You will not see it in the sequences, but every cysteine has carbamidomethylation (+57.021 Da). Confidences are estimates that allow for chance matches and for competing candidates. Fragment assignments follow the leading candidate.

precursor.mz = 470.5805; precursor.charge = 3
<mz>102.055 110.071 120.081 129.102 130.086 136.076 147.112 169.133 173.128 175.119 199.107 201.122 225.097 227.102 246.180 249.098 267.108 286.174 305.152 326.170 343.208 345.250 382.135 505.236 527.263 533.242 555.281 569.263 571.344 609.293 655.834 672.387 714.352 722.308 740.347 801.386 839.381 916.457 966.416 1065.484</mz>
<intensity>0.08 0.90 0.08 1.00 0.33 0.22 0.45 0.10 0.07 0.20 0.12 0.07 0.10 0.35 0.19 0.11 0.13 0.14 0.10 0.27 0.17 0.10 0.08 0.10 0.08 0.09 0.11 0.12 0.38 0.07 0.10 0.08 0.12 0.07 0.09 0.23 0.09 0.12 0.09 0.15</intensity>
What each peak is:
ion	m/z
y1	147.112
y2	246.180
y3	345.250
y3(2+)	173.128
y5	571.344
y5(2+)	286.174
y6	672.387
y8	916.457
y9(2+)	527.263
y11(2+)	655.834
b5	609.293
b5(2+)	305.152
b7	839.381
b9	1065.484
b9(2+)	533.242
y1-H2O	129.102
y1-NH3	130.086
int TP	199.107
int PE	227.102
int EH-H2O	249.098
int EH	267.108
int PEV	326.170
int EHD	382.135
imm E	102.055
imm H	110.071
Best hit: VKEHDETPEVVK
ID confidence: 99%
Modifications: none | Formula: C61H100N16O22 | Theoretical neutral mass: 1408.7198 Da | Error: -0.1 ppm | Explained intensity: 75% | Backbone bonds with an ion: 9 of 11 | Order not fixed by the main ion series: K2-E3, P8-E9

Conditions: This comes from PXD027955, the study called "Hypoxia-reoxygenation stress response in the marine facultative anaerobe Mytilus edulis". The analysed material came from Mytilus edulis. Recorded for this sample: material: digestive gland mitochondria; extract: phosphoprotein enrichment; treatment: normoxic control. Proteins were digested with trypsin. The instrument was Q Exactive.